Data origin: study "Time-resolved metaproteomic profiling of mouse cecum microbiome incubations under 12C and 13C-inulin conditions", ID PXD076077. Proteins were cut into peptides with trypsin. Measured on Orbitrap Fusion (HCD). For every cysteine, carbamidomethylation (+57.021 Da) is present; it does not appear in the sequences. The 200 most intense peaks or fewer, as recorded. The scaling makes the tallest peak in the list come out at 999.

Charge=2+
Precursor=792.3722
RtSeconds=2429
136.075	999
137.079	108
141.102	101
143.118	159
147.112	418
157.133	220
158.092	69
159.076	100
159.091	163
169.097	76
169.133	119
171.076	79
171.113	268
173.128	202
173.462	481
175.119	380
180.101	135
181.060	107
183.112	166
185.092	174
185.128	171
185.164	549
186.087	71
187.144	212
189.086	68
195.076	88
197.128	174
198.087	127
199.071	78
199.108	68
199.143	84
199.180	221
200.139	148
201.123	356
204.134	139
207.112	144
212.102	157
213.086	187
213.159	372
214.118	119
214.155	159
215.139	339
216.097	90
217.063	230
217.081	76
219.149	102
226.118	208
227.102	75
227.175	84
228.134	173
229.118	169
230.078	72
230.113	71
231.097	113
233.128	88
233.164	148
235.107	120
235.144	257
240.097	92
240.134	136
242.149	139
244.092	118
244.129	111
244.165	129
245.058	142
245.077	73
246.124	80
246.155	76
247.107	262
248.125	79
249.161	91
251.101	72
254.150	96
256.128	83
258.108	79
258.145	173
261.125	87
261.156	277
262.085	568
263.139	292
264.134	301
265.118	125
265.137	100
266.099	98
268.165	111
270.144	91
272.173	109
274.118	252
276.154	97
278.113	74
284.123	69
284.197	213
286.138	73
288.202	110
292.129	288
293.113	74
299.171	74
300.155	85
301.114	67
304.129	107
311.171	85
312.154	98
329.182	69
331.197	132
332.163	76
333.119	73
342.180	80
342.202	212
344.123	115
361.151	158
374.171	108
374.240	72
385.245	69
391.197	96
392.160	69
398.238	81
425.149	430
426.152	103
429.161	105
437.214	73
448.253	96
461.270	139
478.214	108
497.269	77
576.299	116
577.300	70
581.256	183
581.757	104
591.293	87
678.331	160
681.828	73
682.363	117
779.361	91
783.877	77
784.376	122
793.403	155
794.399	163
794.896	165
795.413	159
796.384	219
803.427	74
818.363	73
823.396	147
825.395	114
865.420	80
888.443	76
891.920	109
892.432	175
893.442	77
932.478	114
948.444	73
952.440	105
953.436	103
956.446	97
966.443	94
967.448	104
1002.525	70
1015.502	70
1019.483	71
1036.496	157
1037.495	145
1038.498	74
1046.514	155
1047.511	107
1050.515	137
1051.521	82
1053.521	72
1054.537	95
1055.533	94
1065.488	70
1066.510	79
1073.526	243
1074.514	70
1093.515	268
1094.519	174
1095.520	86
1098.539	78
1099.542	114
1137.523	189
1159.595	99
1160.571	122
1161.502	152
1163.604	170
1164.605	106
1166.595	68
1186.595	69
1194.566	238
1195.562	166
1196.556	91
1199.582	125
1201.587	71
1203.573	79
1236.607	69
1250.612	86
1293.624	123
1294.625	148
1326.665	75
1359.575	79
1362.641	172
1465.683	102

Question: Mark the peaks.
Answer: 147.112 y1; 261.156 y2; 374.240 y3; 461.270 y4; 576.299 y5; 803.427 y7; 932.478 y8; 1046.514 y9; 1159.595 y10; 262.085 b2; 425.149 b3; 244.129 y2-NH3; 198.087 b2-CH4SO; 245.058 b2-NH3; 361.151 b3-CH4SO; 136.075 immonium Y; 137.079 immonium Y 13C; 426.152 b3 13C; 577.300 y5 13C; 1047.511 y9 13C

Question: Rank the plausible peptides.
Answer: M[Oxidation]NYLNENIDSLNK [secure]

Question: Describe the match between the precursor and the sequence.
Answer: The error is +0.1 ppm relative to the theoretical m/z of 792.3721.

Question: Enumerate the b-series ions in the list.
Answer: b2 and b3.

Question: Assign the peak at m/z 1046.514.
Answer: m/z 1046.514 is y9: the last 9 residues (NENIDSLNK), charge 1+.